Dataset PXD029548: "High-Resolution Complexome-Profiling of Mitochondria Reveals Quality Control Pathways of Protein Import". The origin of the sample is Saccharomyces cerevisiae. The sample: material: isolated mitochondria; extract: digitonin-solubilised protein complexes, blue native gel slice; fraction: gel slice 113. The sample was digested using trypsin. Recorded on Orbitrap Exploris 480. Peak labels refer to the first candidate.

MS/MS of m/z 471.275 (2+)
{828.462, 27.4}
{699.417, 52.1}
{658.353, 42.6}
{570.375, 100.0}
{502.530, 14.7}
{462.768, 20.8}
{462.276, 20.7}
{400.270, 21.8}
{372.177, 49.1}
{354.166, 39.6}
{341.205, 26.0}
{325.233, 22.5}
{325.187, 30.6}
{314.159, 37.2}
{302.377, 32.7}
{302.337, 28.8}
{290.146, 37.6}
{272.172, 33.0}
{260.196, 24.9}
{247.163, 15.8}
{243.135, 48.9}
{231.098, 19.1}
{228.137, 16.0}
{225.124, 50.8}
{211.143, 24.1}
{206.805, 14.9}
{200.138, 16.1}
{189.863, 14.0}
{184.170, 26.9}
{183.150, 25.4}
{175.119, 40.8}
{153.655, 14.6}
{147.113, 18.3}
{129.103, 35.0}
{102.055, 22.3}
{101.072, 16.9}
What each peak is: 175.119 = y1, 272.172 = y2, 400.270 = y3, 570.375 = y5, 699.417 = y6, 243.135 = b2, 372.177 = b3, 341.205 = y6-H2O++, 225.124 = b2-H2O, 354.166 = b3-H2O, 462.276 = prec-H2O++, 200.138 = AK internal, 231.098 = TE internal, 102.055 = Imm-E
Ranking:
1) (+27.99)-ITEVAKPR (0.60)
2) IT(+27.99)EVAKPR (0.30)